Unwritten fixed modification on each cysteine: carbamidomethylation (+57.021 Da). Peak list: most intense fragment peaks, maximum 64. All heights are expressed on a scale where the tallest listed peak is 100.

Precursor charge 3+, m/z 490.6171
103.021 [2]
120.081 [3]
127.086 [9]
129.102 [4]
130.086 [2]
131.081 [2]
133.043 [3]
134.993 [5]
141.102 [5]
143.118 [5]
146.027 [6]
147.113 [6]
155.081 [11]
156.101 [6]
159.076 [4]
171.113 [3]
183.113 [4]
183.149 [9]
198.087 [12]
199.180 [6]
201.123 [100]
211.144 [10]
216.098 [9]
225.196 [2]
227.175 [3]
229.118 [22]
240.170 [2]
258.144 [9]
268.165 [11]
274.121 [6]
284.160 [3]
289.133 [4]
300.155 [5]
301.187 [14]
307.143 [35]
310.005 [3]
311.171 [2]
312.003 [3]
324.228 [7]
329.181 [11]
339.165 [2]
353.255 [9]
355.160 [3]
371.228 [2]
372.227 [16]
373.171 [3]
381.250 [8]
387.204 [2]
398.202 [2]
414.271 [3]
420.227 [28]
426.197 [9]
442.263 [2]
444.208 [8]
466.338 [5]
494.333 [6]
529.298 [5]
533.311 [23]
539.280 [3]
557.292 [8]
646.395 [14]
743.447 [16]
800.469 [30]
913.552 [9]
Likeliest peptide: DIASGLIGPLIICK
Match confidence: 0.99
Alternative assignments: none in contention
Modified residues: only the fixed ones; Theoretical neutral mass: 1468.8323 Da; Precursor mass error: -1.9 ppm; Explained intensity: 83%; Bonds covered: 11 of 13; Species: Homo sapiens; Observed mass: 1468.829 Da; Stretches of unproven order: D1-I2, S4-G5
Peak annotations:
103.021 [2] unknown
120.081 [3] unknown
127.086 [9] internal GP-CO
129.102 [4] y1-H2O
130.086 [2] y1-NH3
131.081 [2] internal AS-CO
133.043 [3] imm(C(cam))
134.993 [5] unknown
141.102 [5] unknown
143.118 [5] internal GL-CO
146.027 [6] unknown
147.113 [6] y1
155.081 [11] internal GP
156.101 [6] unknown
159.076 [4] internal AS
171.113 [3] internal GL
183.113 [4] unknown
183.149 [9] internal PL-CO
198.087 [12] internal ASG-H2O
199.180 [6] internal LI-CO
201.123 [100] a2
211.144 [10] internal PL
216.098 [9] internal ASG
225.196 [2] unknown
227.175 [3] internal LI
229.118 [22] b2
240.170 [2] unknown
258.144 [9] internal SGL
268.165 [11] internal IGP
274.121 [6] internal IC
284.160 [3] unknown
289.133 [4] y2-H2O
300.155 [5] b3
301.187 [14] unknown
307.143 [35] y2
310.005 [3] unknown
311.171 [2] unknown
312.003 [3] unknown
324.228 [7] internal PLI
329.181 [11] internal IASG
339.165 [2] unknown
353.255 [9] unknown
355.160 [3] unknown
371.228 [2] internal SGLI
372.227 [16] y6^2+
373.171 [3] unknown
381.250 [8] internal LIGP
387.204 [2] internal IIC
398.202 [2] unknown
414.271 [3] unknown
420.227 [28] y3
426.197 [9] b5-H2O
442.263 [2] unknown
444.208 [8] b5
466.338 [5] unknown
494.333 [6] unknown
529.298 [5] a6
533.311 [23] y4
539.280 [3] b6-H2O
557.292 [8] b6
646.395 [14] y5
743.447 [16] y6
800.469 [30] y7
913.552 [9] y8

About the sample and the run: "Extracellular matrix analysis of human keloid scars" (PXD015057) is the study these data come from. The sample originates from Homo sapiens. Sample conditions: material: dermis (de-epithelialized skin); extract: 0.5 M sodium chloride (loosely bound ECM fraction). Digestion of the proteins employed trypsin. Acquired on Q Exactive.